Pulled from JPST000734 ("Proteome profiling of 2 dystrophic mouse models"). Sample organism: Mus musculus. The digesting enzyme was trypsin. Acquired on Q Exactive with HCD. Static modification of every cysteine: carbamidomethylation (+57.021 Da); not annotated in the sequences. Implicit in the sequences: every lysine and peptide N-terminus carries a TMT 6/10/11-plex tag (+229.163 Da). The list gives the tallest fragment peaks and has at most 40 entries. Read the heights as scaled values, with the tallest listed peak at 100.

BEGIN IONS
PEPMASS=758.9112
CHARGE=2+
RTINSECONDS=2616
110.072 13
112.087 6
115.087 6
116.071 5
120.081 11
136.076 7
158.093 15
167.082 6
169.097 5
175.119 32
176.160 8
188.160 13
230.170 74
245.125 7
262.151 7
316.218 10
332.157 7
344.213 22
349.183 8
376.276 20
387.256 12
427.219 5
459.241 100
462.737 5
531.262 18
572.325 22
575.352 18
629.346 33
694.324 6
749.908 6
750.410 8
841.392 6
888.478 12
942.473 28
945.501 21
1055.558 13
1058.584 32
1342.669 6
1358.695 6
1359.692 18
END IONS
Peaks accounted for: 112.087: immonium R-NH3; 158.093: y1-NH3; 175.119: y1; 230.170: intact tag; 245.125: y2-NH3; 262.151: y2; 316.218: a1; 332.157: y3-NH3; 344.213: b1; 349.183: y3; 427.219: int. PSEL; 459.241: b2; 572.325: b3; 575.352: y5; 629.346: b4; 749.908: prec-H2O^2; 750.410: prec-H2O^2+i; 888.478: y8; 942.473: b7; 945.501: y9; 1055.558: b8; 1058.584: y10
Proposed peptide: NDLGPSELISSR
Assignment confidence: very high, 99%
Other contenders: -
PTMs: only the fixed ones | Molecular formula: C61[13C]4H110N17[15N]O23 | Theoretical neutral mass: 1515.8096 Da | Share of listed intensity explained: 74% | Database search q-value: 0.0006 | Protein's organism: Mus musculus | Measured neutral mass: 1515.808 Da